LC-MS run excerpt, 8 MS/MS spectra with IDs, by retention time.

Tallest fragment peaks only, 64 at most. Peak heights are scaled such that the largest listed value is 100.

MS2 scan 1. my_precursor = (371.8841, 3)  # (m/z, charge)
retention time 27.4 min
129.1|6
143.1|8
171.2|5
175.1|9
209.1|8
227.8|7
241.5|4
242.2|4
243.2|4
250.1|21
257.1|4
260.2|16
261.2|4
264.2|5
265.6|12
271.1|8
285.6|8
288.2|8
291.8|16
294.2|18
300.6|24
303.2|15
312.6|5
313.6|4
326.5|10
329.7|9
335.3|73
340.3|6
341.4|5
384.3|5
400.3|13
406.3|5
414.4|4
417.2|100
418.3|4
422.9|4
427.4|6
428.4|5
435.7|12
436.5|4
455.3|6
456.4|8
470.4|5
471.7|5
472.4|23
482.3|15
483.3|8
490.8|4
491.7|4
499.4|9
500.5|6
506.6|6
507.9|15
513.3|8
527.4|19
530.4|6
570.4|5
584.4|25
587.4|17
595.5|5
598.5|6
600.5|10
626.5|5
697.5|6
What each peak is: y3 = 417.2 | b6 = 584.4 | b5 = 527.4 | y5 2+ = 294.2 | y5 = 587.4 | y2 = 303.2 | y9 2+ = 507.9 | y3-NH3 = 400.3 | y4 2+ = 265.6 | y6 2+ = 329.7 | y1 = 175.1 | b4 = 456.4 | y4-NH3 = 513.3 | b7 = 697.5 | y4 = 530.4 | b5 2+ = 264.2 | b9 2+ = 470.4 | b8 2+ = 406.3 | y3 M+1 = 418.3
Best match: VKDLAGLNQR
Probability: 0.99
Could also be: -
Order not fixed by the main ion series: K2-L4

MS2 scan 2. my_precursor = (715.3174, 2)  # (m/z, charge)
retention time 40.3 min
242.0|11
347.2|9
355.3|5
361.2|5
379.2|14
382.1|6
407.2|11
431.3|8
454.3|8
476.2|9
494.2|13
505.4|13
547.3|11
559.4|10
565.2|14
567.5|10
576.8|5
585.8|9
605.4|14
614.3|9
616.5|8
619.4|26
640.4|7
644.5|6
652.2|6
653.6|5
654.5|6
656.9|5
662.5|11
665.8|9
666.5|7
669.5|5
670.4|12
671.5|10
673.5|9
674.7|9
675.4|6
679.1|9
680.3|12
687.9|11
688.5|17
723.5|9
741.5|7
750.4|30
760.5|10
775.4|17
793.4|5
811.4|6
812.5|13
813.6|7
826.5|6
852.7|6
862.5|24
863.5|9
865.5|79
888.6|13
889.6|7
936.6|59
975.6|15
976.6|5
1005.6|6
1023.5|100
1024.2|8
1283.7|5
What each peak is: y8 = 865.5 | y7 = 750.4 | y6 = 619.4 | b6 = 565.2 | y5 = 505.4 | b7 = 680.3 | b6-H2O = 547.3 | y3 = 347.2 | b8 = 811.4 | a7 = 652.2 | b8-H2O = 793.4 | b13 = 1283.7
Best match: DAGFSSDMNSATVK
Probability: 0.90
Could also be: -
Order not fixed by the main ion series: D1-S6, S10-A11, T12-V13

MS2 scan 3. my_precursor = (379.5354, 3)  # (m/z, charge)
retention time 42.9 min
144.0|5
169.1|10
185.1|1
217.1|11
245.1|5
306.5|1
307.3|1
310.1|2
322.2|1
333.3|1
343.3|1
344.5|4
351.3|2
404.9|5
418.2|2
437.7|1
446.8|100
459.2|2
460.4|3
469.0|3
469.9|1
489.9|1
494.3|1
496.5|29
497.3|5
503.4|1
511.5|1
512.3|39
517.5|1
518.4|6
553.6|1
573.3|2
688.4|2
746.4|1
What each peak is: y8 2+ = 446.8 | y9 2+ = 512.3 | a2 = 217.1 | b2 = 245.1 | y6 2+ = 344.5 | y2 = 310.1 | y7 2+ = 418.2 | y6 = 688.4
Best match: IMGFGHAIYK
Probability: 0.99
Could also be: -
Order not fixed by the main ion series: G5-I8, Y9-K10

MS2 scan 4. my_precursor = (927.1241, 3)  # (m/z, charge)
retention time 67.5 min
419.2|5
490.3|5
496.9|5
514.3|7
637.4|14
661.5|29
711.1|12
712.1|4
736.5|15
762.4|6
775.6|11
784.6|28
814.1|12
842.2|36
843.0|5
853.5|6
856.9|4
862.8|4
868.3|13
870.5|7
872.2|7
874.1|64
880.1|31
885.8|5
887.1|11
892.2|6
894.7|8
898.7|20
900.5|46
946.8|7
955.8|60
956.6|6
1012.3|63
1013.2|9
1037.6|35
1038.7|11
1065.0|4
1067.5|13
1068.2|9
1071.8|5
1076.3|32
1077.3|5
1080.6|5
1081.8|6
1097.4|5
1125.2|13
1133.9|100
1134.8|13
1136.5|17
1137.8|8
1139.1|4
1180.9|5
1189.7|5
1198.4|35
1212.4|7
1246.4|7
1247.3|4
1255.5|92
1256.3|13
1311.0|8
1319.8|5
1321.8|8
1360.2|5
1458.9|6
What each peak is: y22 2+ = 1133.9 | y24 2+ = 1255.5 | y20 2+ = 1012.3 | y19 2+ = 955.8 | y17 2+ = 842.2 | y23 2+ = 1198.4 | y11 = 1037.6 | y21 2+ = 1076.3 | y25 3+ = 880.1 | y14 2+ = 661.5 | y16 2+ = 784.6 | y18 2+ = 898.7 | y12 = 1136.5 | y8 = 736.5 | y7 = 637.4 | y21-H2O 2+ or y21-NH3 2+ = 1067.5 | y15 2+ = 711.1 | y16-H2O 2+ = 775.6 | y11 M+1 = 1038.7 | y14 = 1321.8 | b16 2+ = 872.2 | b5 = 514.3 | b11 = 1212.4 | b8 = 870.5 | b8-NH3 = 853.5 | b13 = 1458.9 | y5 = 419.2 | y6 = 490.3 | b10-NH3 = 1080.6
Best match: AAQNEDQLNIDFVGKVDGEVFAGGSAK
Probability: 0.99
Could also be: -
Order not fixed by the main ion series: G14-K15, D17-E19, G23-K27

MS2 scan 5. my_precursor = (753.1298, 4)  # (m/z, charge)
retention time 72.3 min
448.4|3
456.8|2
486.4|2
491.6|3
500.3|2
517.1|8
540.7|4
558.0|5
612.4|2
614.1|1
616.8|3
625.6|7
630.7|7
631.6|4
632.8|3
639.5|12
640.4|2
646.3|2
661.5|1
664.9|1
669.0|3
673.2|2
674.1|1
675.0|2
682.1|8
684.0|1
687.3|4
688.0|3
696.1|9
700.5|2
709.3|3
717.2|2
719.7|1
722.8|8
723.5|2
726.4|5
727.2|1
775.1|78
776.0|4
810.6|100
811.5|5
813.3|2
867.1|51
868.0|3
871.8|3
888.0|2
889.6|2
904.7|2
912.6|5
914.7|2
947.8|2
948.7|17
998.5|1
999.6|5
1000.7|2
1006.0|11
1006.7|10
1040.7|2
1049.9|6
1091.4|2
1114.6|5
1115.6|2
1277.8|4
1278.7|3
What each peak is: y15 2+ = 810.6 | y14 2+ = 775.1 | y16 2+ = 867.1 | y17 2+ = 948.7 | b10 2+ = 639.5 | y18 2+ = 1006.0 | b11 2+ = 696.1 | y19 2+ = 1049.9 | b9 2+ = 558.0 | b7 = 912.6 | b9 = 1114.6 | b8 = 999.6 | b10 = 1277.8 | b10 M+1 = 1278.7 | y12 2+ = 669.0 | b5 = 612.4 | b8 M+1 = 1000.7 | b9 M+1 = 1115.6
Best match: VLHVYNWSDYIAPDTVANFEKETGIK
Probability: 0.90
Could also be: -
Order not fixed by the main ion series: V1-Y5, N6-W7, P13-D14, T15-K26

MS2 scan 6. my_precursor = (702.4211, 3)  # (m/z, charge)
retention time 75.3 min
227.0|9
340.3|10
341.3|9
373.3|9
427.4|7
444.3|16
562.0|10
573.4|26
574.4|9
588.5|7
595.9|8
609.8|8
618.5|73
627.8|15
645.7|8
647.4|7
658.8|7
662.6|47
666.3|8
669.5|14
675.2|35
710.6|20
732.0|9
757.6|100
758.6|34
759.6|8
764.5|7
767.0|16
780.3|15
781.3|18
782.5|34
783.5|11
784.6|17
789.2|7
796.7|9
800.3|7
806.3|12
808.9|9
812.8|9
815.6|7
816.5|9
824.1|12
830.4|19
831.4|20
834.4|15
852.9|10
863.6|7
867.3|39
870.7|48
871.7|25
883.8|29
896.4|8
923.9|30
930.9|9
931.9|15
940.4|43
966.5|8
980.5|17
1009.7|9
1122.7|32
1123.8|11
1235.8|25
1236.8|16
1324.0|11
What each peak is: y7 = 757.6 | b11 2+ = 618.5 | y8 = 870.7 | y12 2+ = 662.6 | y17 2+ = 940.4 | b16 2+ = 867.3 | b12 2+ = 675.2 | b7 = 782.5 | y7 M+1 = 758.6 | b10 = 1122.7 | b17 2+ = 923.9 | y16 2+ = 883.8 | y5 = 573.4 | b11 = 1235.8 | y8 M+1 = 871.7 | b15 2+ = 831.4 | b11 M+1 = 1236.8 | y4 = 444.3 | b14 2+ = 767.0 | y15 2+ = 834.4 | b6 = 669.5 | b10 M+1 = 1123.8 | b7 M+1 = 783.5 | b3 = 340.3 | b10 2+ = 562.0 | y5 M+1 = 574.4 | y3 = 373.3 | y4-NH3 = 427.4 | b7-H2O = 764.5
Best match: LLIVDDLPENLLALEALIK
Probability: 0.99
Could also be: -
Order not fixed by the main ion series: P8-N10, A13-L14, I18-K19

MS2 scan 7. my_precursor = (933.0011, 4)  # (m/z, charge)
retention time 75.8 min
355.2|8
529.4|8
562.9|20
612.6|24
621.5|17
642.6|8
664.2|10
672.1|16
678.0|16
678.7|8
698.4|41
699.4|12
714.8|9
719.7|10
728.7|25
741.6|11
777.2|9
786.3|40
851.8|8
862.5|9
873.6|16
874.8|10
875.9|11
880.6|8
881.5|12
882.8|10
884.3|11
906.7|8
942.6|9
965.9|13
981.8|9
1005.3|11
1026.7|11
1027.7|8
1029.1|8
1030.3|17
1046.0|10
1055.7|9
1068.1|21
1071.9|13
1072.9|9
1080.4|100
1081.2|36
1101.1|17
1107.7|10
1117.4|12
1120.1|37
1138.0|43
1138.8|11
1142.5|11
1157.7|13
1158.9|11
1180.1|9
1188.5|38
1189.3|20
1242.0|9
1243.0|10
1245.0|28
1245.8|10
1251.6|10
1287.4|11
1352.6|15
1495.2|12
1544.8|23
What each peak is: y22 2+ = 1080.4 | y23 2+ = 1138.0 | b6 = 698.4 | b14 2+ = 786.3 | y24 2+ = 1188.5 | y25 2+ = 1245.0 | b13 2+ = 728.7 | b11 2+ = 621.5 | b12 2+ = 678.0 | b26 2+ = 1352.6 | y11 = 1157.7 | b6 M+1 = 699.4 | b29 2+ = 1495.2 | y7 = 741.6 | b10 = 1142.5 | y10 = 1026.7 | b16 2+ = 884.3 | b24 2+ = 1251.6 | b8 = 942.6 | b9 = 1055.7 | y10 M+1 = 1027.7 | y6 = 642.6 | y3-H2O = 355.2 | y5 = 529.4
Best match: LREEGIPFISVLTDPVYGGVSASLAMLGDVIVGEPK
Probability: 0.99
Could also be: -
Order not fixed by the main ion series: L1-I6, P7-F8, P15-V16, Y17-L24, L27-D29, V32-K36

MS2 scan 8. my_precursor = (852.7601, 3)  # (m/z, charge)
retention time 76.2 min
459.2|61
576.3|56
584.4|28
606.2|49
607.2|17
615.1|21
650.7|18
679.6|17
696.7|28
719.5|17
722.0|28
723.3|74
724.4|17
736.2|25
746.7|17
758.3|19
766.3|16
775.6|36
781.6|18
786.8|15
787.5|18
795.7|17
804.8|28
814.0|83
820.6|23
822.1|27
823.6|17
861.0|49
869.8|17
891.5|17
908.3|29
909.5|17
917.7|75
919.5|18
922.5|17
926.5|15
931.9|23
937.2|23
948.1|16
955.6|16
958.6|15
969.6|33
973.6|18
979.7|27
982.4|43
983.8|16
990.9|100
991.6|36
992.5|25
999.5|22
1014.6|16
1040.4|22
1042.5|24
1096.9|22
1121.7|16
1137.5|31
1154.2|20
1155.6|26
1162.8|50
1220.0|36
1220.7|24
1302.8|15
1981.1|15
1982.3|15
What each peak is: b19 2+ = 990.9 | b18 2+ = 917.7 | y6 = 723.3 | y5 = 576.3 | b22 2+ = 1162.8 | b17 2+ = 861.0 | b19-H2O 2+ = 982.4 | b23 2+ = 1220.0 | b15-H2O 2+ = 722.0 | b6 = 584.4 | b16 2+ = 804.8 | b12 = 1155.6 | b11 = 1042.5 | y6 M+1 = 724.4 | b10 = 955.6 | b13 = 1302.8 | b19 = 1981.1
Best match: NSLLGVEGANSIFTGFLLFPDMDV
Probability: 0.90
Could also be: -
Order not fixed by the main ion series: N1-V6, E7-N10, T14-F16, P20-M22

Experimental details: Digestion of the proteins employed trypsin. MS2 resolution: low (0.5 m/z tolerance).